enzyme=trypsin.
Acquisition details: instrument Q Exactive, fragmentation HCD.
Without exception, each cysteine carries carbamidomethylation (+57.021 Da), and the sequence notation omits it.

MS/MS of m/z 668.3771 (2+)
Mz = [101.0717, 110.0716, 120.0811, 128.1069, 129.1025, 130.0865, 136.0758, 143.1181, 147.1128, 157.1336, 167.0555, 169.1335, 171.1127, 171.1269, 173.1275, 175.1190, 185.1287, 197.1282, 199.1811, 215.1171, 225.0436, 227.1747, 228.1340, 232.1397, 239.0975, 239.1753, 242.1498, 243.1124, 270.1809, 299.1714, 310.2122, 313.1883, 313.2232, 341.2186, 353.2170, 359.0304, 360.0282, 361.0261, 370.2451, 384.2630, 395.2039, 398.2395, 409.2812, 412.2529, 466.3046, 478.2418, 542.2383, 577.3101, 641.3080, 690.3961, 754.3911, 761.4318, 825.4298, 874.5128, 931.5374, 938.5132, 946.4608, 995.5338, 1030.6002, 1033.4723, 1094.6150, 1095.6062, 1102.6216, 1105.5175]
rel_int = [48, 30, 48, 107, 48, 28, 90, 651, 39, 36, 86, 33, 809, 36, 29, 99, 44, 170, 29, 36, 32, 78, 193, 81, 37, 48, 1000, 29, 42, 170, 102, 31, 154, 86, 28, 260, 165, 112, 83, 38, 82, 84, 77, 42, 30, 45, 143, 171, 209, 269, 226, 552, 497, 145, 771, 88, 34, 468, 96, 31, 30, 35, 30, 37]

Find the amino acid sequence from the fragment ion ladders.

The precursor sits at m/z 668.3771 with charge 2+, so the neutral mass is 1334.740 Da.

Reading the y ions from the C-terminus, with water plus a proton (19.018) as the start:
y1 175.1190: +156.1012 = R
y2 232.1397: +57.0207 = G
y3 395.2039: +163.0642 = Y
y4 542.2383: +147.0344 = M(+15.99)
y5 641.3080: +99.0697 = V
y6 754.3911: +113.0831 = L/I
y7 825.4298: +71.0387 = A
y8 938.5132: +113.0834 = L/I
y9 995.5338: +57.0206 = G
Spacing between the final y ion and MH+: 340.21 = a stretch of undetermined residues

b fragments, read from the N-terminus, starting with one proton (1.007):
b2 171.1127: +170.1054 = a gap that fits A + V, or G + L/I (order open)
b3 242.1498: +71.0371 = A
b4 341.2186: +99.0688 = V
b5 398.2395: +57.0209 = G

What the steps support is [170.1054 Da]AVGLALVM(+15.99)YGR; they leave the rest open. L stands for leucine or isoleucine, which have the same mass.

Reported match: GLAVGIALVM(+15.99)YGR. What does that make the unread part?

Gap 170.1054 -> GL (170.106)
Peptide mass: 1334.738 Da (calculated).

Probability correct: 99%
Peak annotations:
  136.08 imm Y
  143.12 a2
  157.13 internal LA-CO
  171.11 b2
  175.12 y1
  185.13 internal LA
  228.13 internal AVG
  232.14 y2
  242.15 b3
  270.18 internal VGI
  313.22 a4
  341.22 b4
  370.25 a5
  395.20 y3
  398.24 b5
  478.24 y4-CH4SO
  542.24 y4
  577.31 y5-CH4SO
  641.31 y5
  690.40 y6-CH4SO
  754.39 y6
  761.43 y7-CH4SO
  825.43 y7
  874.51 y8-CH4SO
  931.54 y9-CH4SO
  938.51 y8
  995.53 y9
  1030.60 y10-CH4SO